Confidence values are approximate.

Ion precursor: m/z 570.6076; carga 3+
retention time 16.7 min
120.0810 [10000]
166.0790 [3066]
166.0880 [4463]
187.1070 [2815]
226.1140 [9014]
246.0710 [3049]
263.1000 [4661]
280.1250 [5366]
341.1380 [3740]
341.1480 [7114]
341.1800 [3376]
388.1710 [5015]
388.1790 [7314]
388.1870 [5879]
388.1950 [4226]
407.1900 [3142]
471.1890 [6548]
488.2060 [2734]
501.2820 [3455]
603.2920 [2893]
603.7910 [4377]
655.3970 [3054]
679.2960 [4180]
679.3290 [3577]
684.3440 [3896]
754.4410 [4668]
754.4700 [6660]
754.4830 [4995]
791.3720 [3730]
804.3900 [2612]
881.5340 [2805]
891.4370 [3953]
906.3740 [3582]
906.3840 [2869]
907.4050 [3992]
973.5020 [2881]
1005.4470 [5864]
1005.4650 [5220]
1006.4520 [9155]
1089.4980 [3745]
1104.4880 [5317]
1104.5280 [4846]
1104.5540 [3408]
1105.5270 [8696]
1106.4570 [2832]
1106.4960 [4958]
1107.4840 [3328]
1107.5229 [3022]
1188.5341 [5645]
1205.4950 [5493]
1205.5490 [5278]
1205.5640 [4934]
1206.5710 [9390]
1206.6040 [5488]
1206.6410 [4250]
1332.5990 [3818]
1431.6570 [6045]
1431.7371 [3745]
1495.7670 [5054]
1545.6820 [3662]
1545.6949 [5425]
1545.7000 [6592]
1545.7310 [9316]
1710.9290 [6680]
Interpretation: VPKDYTGEDVTPQNF (99%)
Modifications: none | Elemental formula: C76H112N18O27 | Explained intensity: 24% | Backbone bonds with an ion: 7 of 14 | Species: Homo sapiens | Neutral mass: 1708.801 Da | Residues whose order the peaks leave open: V1-Y5, G7-D9, P12-Q13
Ion assignments:
120.0810	imm. F
166.0880	y1
263.1000	y2-NH3
280.1250	y2
341.1800	internal PKD
407.1900	internal KDY
488.2060	y4-NH3
603.2920	b11 2+
1005.4470	b9
1006.4520	y9
1089.4980	y10-H2O
1104.5280	b10
1107.4840	y10
1188.5341	b11-NH3
1205.5640	b11

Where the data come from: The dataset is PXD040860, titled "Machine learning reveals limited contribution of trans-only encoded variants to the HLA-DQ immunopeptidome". Sample organism: Homo sapiens. Sample conditions: run type: fraction series; strain: IHW09023; material: HLA-homozygous B lymphoblastoid cells; medium: RPMI with 15% fetal bovine serum and sodium pyruvate; extract: HLA-DQ-bound peptides (SPVL3 antibody affinity eluate); fraction: RP-HPLC fraction 20. The analysis was done without digesting the sample with a protease. Data acquired on TripleTOF 5600.